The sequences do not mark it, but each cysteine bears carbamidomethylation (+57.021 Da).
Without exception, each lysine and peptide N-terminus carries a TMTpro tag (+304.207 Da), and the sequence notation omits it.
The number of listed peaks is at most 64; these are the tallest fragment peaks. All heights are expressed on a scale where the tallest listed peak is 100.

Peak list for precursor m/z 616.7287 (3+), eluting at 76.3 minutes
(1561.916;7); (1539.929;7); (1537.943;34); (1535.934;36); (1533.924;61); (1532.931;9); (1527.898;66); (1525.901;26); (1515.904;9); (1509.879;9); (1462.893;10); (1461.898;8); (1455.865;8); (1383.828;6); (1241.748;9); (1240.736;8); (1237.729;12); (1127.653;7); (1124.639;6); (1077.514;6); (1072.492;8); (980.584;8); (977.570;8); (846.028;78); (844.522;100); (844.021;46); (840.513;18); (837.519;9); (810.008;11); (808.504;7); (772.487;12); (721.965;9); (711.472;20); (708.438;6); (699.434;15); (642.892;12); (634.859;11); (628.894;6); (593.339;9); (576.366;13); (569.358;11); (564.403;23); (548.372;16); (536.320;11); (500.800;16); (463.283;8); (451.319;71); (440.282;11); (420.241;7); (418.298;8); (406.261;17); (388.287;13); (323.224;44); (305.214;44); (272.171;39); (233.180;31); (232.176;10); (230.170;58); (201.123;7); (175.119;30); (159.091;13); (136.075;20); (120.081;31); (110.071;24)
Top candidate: TGLKEFLK (very high)
Modifications: only the fixed ones
Molecular formula: C68[13C]21H149N13[15N]6O21
Monoisotopic mass: 1847.1702 Da
Precursor error: -3.2 ppm
From protein: Apolipoprotein B-100 (APOB, P04114)
Residues: 3156-3163
Neutral mass: 1847.164 Da
Order not fixed by the main ion series: none
Interpreted peaks:
(1561.916;7) [?]; (1539.929;7) [?]; (1537.943;34) [?]; (1535.934;36) [?]; (1533.924;61) [?]; (1532.931;9) [?]; (1527.898;66) [?]; (1525.901;26) [?]; (1515.904;9) [?]; (1509.879;9) [?]; (1462.893;10) [?]; (1461.898;8) [?]; (1455.865;8) [?]; (1383.828;6) [?]; (1241.748;9) [?]; (1240.736;8) [?]; (1237.729;12) [?]; (1127.653;7) [?]; (1124.639;6) [?]; (1077.514;6) [?]; (1072.492;8) [?]; (980.584;8) [?]; (977.570;8) [?]; (846.028;78) [?]; (844.522;100) [?]; (844.021;46) [?]; (840.513;18) [y_4]; (837.519;9) [?]; (810.008;11) [?]; (808.504;7) [?]; (772.487;12) [?]; (721.965;9) [y_7^2]; (711.472;20) [y_3]; (708.438;6) [?]; (699.434;15) [b_7^2]; (642.892;12) [b_6^2]; (634.859;11) [?]; (628.894;6) [?]; (593.339;9) [?]; (576.366;13) [b_3]; (569.358;11) [b_5^2]; (564.403;23) [y_2]; (548.372;16) [a_3]; (536.320;11) [?]; (500.800;16) [?]; (463.283;8) [b_2]; (451.319;71) [y_1]; (440.282;11) [?]; (420.241;7) [?]; (418.298;8) [?]; (406.261;17) [b_1]; (388.287;13) [?]; (323.224;44) [?]; (305.214;44) [tag ion]; (272.171;39) [?]; (233.180;31) [?]; (232.176;10) [?]; (230.170;58) [?]; (201.123;7) [?]; (175.119;30) [?]; (159.091;13) [?]; (136.075;20) [?]; (120.081;31) [immonium F]; (110.071;24) [?]

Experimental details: Sample organism: Homo sapiens. Protease for the digest: trypsin. Instrument = Orbitrap Exploris 480; fragmentation = HCD.